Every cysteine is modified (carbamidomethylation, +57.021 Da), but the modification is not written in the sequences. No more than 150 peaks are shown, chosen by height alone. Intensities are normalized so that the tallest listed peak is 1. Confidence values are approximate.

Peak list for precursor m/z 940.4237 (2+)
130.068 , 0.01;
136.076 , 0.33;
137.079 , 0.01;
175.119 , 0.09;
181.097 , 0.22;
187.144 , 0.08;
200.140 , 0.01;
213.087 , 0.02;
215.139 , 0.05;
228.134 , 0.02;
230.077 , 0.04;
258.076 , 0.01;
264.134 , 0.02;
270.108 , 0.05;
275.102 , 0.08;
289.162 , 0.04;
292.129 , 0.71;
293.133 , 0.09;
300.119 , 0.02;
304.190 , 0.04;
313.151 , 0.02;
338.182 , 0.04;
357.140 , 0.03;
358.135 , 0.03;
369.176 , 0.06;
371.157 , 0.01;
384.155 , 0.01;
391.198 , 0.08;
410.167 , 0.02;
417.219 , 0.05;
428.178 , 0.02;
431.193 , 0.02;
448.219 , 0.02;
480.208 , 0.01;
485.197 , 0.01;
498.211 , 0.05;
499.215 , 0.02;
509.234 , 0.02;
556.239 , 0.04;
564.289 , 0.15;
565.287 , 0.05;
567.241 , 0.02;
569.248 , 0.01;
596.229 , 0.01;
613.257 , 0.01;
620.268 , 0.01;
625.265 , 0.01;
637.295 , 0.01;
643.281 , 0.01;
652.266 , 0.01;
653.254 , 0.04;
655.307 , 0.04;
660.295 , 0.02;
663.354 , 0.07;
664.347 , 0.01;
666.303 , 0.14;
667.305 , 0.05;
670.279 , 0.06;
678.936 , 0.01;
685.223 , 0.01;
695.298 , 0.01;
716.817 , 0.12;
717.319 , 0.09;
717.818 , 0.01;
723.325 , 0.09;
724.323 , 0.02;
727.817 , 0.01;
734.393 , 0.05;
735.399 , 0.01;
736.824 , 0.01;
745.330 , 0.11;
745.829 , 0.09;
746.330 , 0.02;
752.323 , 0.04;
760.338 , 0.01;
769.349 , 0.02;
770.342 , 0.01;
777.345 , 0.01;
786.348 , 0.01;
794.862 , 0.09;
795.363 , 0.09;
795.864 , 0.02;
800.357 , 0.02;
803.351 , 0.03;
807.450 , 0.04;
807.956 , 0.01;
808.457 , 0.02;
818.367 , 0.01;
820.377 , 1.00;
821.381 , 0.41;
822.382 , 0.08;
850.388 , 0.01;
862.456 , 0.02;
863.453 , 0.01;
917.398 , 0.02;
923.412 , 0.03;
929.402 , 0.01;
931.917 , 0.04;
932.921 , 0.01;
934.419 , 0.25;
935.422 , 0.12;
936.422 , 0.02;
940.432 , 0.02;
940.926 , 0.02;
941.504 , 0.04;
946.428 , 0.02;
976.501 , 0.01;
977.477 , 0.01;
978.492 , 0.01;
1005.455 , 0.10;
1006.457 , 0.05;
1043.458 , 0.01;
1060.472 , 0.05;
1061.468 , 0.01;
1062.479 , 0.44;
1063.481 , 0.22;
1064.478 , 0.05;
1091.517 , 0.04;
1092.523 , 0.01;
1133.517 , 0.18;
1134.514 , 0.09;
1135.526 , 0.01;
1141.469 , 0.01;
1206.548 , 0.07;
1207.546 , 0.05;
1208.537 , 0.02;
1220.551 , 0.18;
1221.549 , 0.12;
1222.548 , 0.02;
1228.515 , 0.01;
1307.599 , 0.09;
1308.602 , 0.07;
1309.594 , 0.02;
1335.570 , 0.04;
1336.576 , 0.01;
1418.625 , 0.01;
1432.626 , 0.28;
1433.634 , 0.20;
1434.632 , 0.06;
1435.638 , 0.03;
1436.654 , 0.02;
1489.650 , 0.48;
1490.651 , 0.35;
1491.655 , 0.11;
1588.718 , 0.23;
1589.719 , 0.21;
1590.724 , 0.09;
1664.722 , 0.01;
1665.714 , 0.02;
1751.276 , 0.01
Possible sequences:
- YQVGPDSAGANPGPACYR, very strong
Modified residues: only the fixed ones; Mass error: +0.5 ppm
Matched peaks: y1 at 175.119 | y2 at 338.182 | y3 at 498.211 | y4 at 569.248 | y5 at 666.303 | y6 at 723.325 | y7 at 820.377 | y8 at 934.419 | y9 at 1005.455 | y10 at 1062.479 | y11 at 1133.517 | y12 at 1220.551 | y13 at 1335.570 | y14 at 1432.626 | y14(2+) at 716.817 | y15 at 1489.650 | y15(2+) at 745.330 | y16 at 1588.718 | y16(2+) at 794.862 | b2 at 292.129 | b3 at 391.198 | b4 at 448.219 | b6 at 660.295 | b8 at 818.367 | b10 at 946.428 | b11 at 1060.472 | y7-NH3 at 803.351 | y8-NH3 at 917.398 | y16-NH3(2+) at 786.348 | b2-NH3 at 275.102 | b4-NH3 at 431.193 | b8-H2O at 800.357 | b10-NH3 at 929.402 | a2 at 264.134 | p-NH3(2+) at 931.917 | QV-CO internal at 200.140 | PD internal at 213.087 | QV internal at 228.134 | GPD internal at 270.108 | PDS internal at 300.119 | GPDS internal at 357.140 | VGPD internal at 369.176 | PDSA internal at 371.157 | PDSAG internal at 428.178 | PDSAGA internal at 499.215 | immonium Y at 136.076 | immonium Y iso1 at 137.079 | b2 iso1 at 293.133 | y5 iso1 at 667.305 | y14(2+) iso1 at 717.319 | y14(2+) iso2 at 717.818 | y6 iso1 at 724.323 | y15(2+) iso1 at 745.829 | y15(2+) iso2 at 746.330 | y16(2+) iso1 at 795.363 | y16(2+) iso2 at 795.864 | y7 iso1 at 821.381 | y7 iso2 at 822.382 | y8 iso1 at 935.422 | y8 iso2 at 936.422 | y9 iso1 at 1006.457 | b11 iso1 at 1061.468 | y10 iso1 at 1063.481 | y10 iso2 at 1064.478 | y11 iso1 at 1134.514 | y11 iso2 at 1135.526 | y12 iso1 at 1221.549 | y12 iso2 at 1222.548 | y13 iso1 at 1336.576 | y14 iso1 at 1433.634 | y14 iso2 at 1434.632 | y14 iso3 at 1435.638 | y15 iso1 at 1490.651 | y15 iso2 at 1491.655 | y16 iso1 at 1589.719 | y16 iso2 at 1590.724

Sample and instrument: Material from Synechocystis sp. PCC 6803 substr. GT-I was analysed. Sample conditions: strain: PCC 6803 substrain GT-I; material: cells; medium: BG-11; setting: turbidostat photobioreactor, artificial day-night light regime, 7% CO2. Protein digestion was performed with trypsin. MS/MS on Q Exactive HF, fragmentation by HCD.